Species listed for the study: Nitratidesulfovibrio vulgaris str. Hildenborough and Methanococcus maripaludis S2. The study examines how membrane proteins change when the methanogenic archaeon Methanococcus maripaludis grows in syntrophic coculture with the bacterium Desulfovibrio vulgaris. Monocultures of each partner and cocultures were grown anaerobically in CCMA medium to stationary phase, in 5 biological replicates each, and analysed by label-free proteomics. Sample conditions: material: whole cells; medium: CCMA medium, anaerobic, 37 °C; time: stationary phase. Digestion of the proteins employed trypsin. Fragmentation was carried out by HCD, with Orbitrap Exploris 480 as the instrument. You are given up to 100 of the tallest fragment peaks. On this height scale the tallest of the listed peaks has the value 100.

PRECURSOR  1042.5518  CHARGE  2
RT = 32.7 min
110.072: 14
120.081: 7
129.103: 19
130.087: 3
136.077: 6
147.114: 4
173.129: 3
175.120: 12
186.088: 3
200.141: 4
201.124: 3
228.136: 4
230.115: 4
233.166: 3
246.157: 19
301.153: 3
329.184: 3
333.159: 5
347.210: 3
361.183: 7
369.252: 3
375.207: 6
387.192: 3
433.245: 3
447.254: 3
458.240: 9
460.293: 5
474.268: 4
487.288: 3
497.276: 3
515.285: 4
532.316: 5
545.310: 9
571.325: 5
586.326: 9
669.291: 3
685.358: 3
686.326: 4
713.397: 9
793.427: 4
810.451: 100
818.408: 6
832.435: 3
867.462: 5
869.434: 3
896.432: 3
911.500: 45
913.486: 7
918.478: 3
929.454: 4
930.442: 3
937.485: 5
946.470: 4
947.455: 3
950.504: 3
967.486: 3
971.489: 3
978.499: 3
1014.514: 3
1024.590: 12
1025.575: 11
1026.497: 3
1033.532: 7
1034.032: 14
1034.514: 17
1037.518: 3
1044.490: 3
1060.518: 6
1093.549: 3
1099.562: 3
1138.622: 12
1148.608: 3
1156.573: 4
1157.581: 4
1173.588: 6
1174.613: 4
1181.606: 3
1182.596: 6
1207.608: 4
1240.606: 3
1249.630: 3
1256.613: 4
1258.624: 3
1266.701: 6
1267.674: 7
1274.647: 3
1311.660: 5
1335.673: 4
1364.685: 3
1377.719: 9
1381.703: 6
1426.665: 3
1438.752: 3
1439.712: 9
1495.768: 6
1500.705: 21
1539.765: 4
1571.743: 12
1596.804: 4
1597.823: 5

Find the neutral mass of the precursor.
In daltons, 2083.089, from (m/z − 1.00728) × 2.

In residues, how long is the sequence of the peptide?
20 residues long.

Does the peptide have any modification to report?
Negative.

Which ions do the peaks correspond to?
imm F at 120.081, y1 at 175.120, int(NI-CO) at 200.141, int(NI) at 228.136, a2 at 233.166, y2 at 246.157, int(LTN) at 329.184, a4 at 347.210, y3 at 361.183, b4 at 375.207, y4 at 474.268, y5 at 545.310, b6-H2O at 571.325, b7-H2O at 685.358, y7 at 713.397, y8-NH3 at 793.427, y8 at 810.451, b8 at 818.408, y9 at 911.500, a9 at 918.478, b9-NH3 at 929.454, b9 at 946.470, y10 at 1024.590, precursor-H2O^2 at 1033.532, precursor-NH3^2 at 1034.032, b10 at 1060.518, y11 at 1138.622, b11-NH3 at 1156.573, b11-NH3 13C at 1157.581, b11 at 1173.588, y12-NH3 at 1249.630, b12-H2O at 1256.613, y12 at 1266.701, b12 at 1274.647, y13-NH3 at 1364.685, y13 at 1381.703, y14 at 1495.768, b15 at 1539.765, y15 at 1596.804

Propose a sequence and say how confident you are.
LFGGLTNDQNITPPAAIDAR
Probability correct: 0.99

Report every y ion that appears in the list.
y1, y2, y3, y4, y5, y7, y8, y9, y10, y11, y12, y13, y14 and y15.

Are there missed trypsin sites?
None.

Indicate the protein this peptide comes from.
Peptidase, M16 family (DVU_1430, Q72C54, Nitratidesulfovibrio vulgaris), residues 228 to 247.